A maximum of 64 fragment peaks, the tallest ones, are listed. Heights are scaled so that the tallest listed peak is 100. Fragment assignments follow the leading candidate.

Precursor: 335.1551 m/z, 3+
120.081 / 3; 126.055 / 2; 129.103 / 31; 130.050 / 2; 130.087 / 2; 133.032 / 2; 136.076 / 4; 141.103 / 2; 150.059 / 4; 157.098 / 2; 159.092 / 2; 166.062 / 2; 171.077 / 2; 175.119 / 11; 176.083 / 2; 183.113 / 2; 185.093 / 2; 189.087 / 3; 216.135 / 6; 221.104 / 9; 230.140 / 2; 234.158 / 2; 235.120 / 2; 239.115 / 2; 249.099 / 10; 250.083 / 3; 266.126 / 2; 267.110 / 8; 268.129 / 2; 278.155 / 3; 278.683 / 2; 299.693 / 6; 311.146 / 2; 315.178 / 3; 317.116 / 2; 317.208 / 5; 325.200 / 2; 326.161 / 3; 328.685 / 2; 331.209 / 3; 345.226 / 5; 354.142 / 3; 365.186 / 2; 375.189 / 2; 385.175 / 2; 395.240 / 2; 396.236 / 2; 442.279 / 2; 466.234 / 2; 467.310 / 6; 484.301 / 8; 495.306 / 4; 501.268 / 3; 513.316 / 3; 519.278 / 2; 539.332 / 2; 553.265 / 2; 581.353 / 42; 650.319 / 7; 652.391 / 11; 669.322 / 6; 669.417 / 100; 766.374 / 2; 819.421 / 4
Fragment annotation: y1 = 150.059; y2 = 278.155; y3 = 365.186; y4 = 466.234; y5 = 553.265; y6 = 650.319; b3 = 354.142; y5-H2O++ = 268.129; a2 = 189.087
Hits:
1. SEHPSTSKM | 90%
Formula: C40H66N12O16S; Calculated monoisotopic mass: 1002.4440 Da; Intensity explained: 8%; Bond coverage: 6 of 8; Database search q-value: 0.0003; Species: Homo sapiens; Neutral mass: 1002.443 Da; Stretches of unproven order: S1-H3

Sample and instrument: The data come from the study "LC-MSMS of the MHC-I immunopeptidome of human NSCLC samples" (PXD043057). The biological source of the sample is Homo sapiens. Conditions of this sample: material: lung tumor tissue; clinical group: non-small cell lung carcinoma; extract: MHC class I immunoprecipitation (W6/32), eluted peptides. The peptides were measured without protease digestion. Acquisition was done on orbitrap.